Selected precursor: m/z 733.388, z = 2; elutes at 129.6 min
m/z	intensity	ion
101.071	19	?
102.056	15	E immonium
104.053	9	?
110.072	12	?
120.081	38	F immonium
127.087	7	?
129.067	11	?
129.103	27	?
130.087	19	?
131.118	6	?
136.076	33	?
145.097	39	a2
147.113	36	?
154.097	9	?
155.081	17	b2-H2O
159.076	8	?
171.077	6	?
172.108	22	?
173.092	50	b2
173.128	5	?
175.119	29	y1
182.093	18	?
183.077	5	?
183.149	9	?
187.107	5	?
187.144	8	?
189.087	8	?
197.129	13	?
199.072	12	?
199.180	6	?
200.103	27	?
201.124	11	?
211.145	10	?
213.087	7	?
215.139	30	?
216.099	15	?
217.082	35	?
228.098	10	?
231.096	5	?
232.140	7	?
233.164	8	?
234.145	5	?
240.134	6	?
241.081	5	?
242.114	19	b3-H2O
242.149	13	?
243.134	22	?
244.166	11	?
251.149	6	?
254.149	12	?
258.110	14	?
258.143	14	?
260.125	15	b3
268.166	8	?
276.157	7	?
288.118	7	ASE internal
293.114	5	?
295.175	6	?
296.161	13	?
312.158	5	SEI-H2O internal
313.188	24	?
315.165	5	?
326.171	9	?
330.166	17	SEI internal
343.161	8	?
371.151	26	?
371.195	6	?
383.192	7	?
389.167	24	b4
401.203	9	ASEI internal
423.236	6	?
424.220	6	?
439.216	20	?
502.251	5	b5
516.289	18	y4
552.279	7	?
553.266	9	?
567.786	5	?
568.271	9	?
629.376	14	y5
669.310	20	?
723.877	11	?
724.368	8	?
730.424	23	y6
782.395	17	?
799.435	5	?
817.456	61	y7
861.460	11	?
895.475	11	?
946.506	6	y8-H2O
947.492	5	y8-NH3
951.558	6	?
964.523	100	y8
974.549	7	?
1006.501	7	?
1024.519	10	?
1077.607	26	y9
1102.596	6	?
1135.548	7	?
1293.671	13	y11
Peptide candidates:
1. TASEIFSTINNLR (confidence 99%)
Elemental formula: C63H104N18O22
Share of listed intensity explained: 38%
Backbone bonds with an ion: 9 of 12
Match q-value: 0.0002
Order not shown by the fragments: T1-A2, N10-L12

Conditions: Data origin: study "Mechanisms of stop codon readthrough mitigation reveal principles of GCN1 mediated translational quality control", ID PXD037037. The study covers Caenorhabditis elegans and Homo sapiens. Enzyme used for proteolysis: trypsin. Mass spectrometer: Q Exactive HF. Fragmentation method: HCD.